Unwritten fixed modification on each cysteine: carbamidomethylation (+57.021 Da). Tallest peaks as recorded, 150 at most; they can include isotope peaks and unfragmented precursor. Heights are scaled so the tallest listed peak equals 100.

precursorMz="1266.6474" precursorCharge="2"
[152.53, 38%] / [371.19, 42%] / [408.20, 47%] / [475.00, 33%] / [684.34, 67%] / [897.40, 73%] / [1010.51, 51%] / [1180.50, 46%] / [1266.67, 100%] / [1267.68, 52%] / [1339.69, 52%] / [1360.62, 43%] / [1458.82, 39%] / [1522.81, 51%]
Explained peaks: 408.20 -> y3 +NM(ox)K; 684.34 -> y5 +YI; 1522.81 -> y12; 371.19 -> b3 +IEQ; 897.40 -> b7
Possible peptides:
  IEQYYEAILALWNQLYINM(ox)K (90%)
PTMs: oxidation on M19 | Elemental formula: C119H178N26O33S | Calculated monoisotopic mass: 2531.2770 Da | Error: +1.3 ppm | Intensity explained: 38% | Protein: Desmoplakin (DSP, P15924) | Taxon: Homo sapiens | Observed mass: 2531.280 Da

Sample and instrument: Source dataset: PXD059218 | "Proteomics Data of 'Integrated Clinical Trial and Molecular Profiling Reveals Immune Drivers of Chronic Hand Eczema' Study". Taxonomy: Homo sapiens. The sample: material: skin. The proteins underwent trypsin digestion. The peptide ions were fragmented by HCD; the mass spectrometer was Orbitrap Exploris 480.